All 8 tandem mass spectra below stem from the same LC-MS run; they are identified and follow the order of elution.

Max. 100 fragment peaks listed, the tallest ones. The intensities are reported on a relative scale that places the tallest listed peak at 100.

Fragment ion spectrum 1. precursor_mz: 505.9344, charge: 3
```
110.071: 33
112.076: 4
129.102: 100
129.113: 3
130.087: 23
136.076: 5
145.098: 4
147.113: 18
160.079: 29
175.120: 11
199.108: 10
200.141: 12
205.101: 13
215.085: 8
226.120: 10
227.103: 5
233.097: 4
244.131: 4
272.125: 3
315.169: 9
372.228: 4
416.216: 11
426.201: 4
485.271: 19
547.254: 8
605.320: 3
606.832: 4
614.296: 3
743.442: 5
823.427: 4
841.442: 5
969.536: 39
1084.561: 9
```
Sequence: MTAKDPEERPTLK - 0.99
Formula: C64H110N18O22S
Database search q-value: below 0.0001
Peak identities: y1-H2O 129.102, imm R 129.113, y1-NH3 130.087, y1 147.113, a2 205.101, b2-H2O 215.085, b2 233.097, internal AKD 315.169, y6++ 372.228, internal TAKD 416.216, y8++ 485.271, b5 547.254, y10++ 606.832, y6 743.442, y8 969.536, y9 1084.561

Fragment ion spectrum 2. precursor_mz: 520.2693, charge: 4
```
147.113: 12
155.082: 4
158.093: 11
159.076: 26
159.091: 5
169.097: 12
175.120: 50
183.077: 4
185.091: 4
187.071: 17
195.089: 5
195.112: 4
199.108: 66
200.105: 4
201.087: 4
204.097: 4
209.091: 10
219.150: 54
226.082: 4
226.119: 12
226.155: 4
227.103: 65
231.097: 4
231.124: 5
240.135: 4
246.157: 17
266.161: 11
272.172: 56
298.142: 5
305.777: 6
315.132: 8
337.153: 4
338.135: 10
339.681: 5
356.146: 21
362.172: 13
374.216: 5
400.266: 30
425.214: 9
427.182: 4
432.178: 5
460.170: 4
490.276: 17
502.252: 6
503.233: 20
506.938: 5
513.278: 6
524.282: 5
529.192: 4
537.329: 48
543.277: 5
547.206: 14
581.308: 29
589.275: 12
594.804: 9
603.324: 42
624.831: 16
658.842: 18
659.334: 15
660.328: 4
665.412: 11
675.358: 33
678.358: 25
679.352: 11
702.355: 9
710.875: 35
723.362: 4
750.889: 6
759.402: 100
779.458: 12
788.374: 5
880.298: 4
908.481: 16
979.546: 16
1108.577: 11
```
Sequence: FVDAQPATSPRPTGAAHAQR - 0.90
Formula: C89H140N30O28
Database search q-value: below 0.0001
Peak identities: y1-NH3 158.093, y1 175.120, internal GAA 200.105, a2 219.150, internal DAQ 315.132, b3 362.172, y3 374.216, y10-NH3++ 524.282, y12++ 624.831, y13++ 675.358, y14-NH3++ 702.355, y14++ 710.875, y15-NH3++ 750.889, y15++ 759.402, y9 908.481

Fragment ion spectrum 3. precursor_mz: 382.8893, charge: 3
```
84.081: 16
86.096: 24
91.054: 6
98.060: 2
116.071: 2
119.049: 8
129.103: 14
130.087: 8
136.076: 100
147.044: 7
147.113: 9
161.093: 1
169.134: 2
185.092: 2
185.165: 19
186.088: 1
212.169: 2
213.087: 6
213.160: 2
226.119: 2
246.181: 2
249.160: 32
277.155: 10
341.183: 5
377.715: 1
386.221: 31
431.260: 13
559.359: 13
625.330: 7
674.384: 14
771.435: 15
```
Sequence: YLVPDKGQVK - 0.99
Formula: C53H87N13O15
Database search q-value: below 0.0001
Peak identities: imm K-NH3 84.081, imm L/I 86.096, y1-H2O 129.103, y1-NH3 130.087, imm Y 136.076, y1 147.113, internal PD-CO 185.092, internal LV-CO 185.165, internal GQ 186.088, internal PD 213.087, internal LV 213.160, y2 246.181, a2 249.160, b2 277.155, internal PDK 341.183, y7++ 386.221, y4 431.260, y5 559.359, internal PDKGQV 625.330, y6 674.384, y7 771.435

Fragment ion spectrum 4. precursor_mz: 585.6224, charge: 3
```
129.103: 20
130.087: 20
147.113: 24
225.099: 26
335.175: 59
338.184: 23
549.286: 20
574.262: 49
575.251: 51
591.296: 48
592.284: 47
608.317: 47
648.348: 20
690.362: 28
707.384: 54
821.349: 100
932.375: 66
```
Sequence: NGVSHLVVQNDQEGMK - 0.90
Formula: C72H119N23O26S
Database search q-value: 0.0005
Peak identities: y1-H2O 129.103, y1-NH3 130.087, y1 147.113, internal SH 225.099, y3 335.175, internal SHL 338.184, y5-H2O 574.262, y5-NH3 575.251, b6-NH3 591.296, y5 592.284, b6 608.317, b7-NH3 690.362, b7 707.384, y7 821.349, y8-NH3 932.375

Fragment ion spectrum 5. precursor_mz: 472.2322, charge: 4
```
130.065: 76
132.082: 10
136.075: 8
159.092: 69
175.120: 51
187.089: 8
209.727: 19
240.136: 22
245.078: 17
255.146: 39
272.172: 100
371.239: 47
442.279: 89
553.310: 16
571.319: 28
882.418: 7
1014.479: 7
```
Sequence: EKGEKDGGVGGWDEAVPR - 0.90
Formula: C80H124N24O29
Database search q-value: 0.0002
Peak identities: imm W 159.092, y1 175.120, b2-H2O 240.136, internal DE 245.078, y2-NH3 255.146, y2 272.172, y3 371.239, y4 442.279, y5-H2O 553.310, y5 571.319, b9-H2O 882.418, b11 1014.479

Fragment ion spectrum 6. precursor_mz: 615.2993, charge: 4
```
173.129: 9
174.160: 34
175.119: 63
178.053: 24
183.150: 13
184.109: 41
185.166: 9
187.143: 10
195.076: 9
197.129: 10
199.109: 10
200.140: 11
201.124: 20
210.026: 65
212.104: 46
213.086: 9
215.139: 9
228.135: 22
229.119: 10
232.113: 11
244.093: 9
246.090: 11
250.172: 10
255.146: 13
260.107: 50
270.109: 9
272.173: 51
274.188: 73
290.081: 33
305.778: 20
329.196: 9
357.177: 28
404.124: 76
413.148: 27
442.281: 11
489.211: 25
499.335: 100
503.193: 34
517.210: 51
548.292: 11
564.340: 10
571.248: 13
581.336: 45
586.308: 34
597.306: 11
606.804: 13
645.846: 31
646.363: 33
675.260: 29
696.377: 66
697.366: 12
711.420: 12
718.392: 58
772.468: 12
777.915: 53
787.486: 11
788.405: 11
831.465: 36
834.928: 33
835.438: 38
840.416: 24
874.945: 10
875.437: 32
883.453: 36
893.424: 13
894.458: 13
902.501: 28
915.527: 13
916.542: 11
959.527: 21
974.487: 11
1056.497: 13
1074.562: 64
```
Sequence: QMSTMNPNYTEFRFPDVKPR - 0.99
Formula: C108H164N30O32S2
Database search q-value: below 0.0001
Peak identities: y1 175.119, a2 232.113, y4++ 250.172, y2-NH3 255.146, b2 260.107, y2 272.173, internal NPNY 489.211, y4 499.335, y9++ 581.336, y10++ 645.846, b6-H2O 675.260, y11++ 696.377, y6 711.420, y12++ 777.915, y13++ 834.928, y14-NH3++ 874.945, y14++ 883.453

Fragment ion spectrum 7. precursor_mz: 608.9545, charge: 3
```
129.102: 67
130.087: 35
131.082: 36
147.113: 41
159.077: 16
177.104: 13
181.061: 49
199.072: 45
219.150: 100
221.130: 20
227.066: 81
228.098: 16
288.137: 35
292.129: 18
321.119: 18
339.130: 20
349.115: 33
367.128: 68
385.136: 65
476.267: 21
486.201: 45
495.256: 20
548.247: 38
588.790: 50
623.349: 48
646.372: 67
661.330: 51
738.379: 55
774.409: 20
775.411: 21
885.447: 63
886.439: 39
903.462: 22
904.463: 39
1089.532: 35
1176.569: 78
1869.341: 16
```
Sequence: EDGTFVSGFFDKNSFK - 0.90
Formula: C84H117N19O27
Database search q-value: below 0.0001
Peak identities: y1-H2O 129.102, y1-NH3 130.087, y1 147.113, b2-H2O 227.066, internal SGF 292.129, b4-H2O 385.136, y4 495.256, y10++ 588.790, y5 623.349, y6 738.379, y7 885.447, y9 1089.532, y10 1176.569
Likely interfering peptide: RFDEILEASDGIMVAR, charge 3, m/z 607.98; its peaks: y4 476.267, b4 548.247, y6 646.372, b5 661.330, b6 774.409, b7 903.462

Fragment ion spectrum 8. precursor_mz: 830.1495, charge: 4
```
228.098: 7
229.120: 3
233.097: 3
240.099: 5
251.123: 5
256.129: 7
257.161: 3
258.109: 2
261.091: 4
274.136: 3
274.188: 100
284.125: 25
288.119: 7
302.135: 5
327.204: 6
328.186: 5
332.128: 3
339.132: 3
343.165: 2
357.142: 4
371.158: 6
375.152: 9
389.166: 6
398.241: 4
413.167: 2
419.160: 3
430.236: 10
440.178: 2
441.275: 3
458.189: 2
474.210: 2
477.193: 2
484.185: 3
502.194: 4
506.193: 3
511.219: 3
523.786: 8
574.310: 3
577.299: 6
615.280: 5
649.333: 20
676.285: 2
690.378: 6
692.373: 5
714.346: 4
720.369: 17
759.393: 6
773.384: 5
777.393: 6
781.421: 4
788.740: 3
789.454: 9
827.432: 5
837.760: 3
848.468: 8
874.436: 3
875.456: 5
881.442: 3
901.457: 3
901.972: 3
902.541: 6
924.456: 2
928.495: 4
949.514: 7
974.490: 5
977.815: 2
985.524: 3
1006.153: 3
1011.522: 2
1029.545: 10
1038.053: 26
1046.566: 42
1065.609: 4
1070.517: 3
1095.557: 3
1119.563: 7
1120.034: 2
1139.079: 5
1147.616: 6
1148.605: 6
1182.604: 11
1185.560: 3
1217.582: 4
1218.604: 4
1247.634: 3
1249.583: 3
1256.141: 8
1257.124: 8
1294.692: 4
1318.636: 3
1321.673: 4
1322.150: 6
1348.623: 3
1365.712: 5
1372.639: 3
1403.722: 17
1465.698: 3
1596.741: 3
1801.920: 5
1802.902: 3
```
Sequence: DSVSSAEMFSSDPVEREVAFTPTKAPYDVR - 0.99
Formula: C144H221N37O51S
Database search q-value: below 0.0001
Peak identities: internal VE 229.120, internal EM-CO 233.097, y2-NH3 257.161, internal EM 261.091, a3 274.136, y2 274.188, b3-H2O 284.125, internal SAE 288.119, b3 302.135, internal PTK 327.204, internal AEM 332.128, b4-H2O 371.158, internal SSAE 375.152, b4 389.166, internal PTKA 398.241, internal SAEM 419.160, b5-H2O 458.189, y9++ 523.786, y10++ 574.310, y5 649.333, b7 676.285, y18+++ 692.373, y6 720.369, y21+++ 788.740, y22+++ 837.760, y7 848.468, y15++ 875.456, y23+++ 881.442, y24+++ 924.456, y8 949.514, y27+++ 1006.153, y9-NH3 1029.545, y18++ 1038.053, y9 1046.566, y19++ 1095.557, y20++ 1139.079, y10 1147.616, y21++ 1182.604, y22-NH3++ 1247.634, y22++ 1256.141, y11 1294.692, y23++ 1321.673, y12 1365.712

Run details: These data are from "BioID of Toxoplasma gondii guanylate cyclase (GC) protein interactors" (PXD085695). The specimen is from Toxoplasma gondii RH. Recorded for this sample: strain: RH; material: tachyzoites (purified from human foreskin fibroblasts); treatment: biotin 160 µM; time: 18 h; medium: D10 medium on human foreskin fibroblasts; extract: streptavidin pull-down of biotinylated proteins, on-bead trypsin digest. Protease used: trypsin. The spectra were recorded on Q Exactive.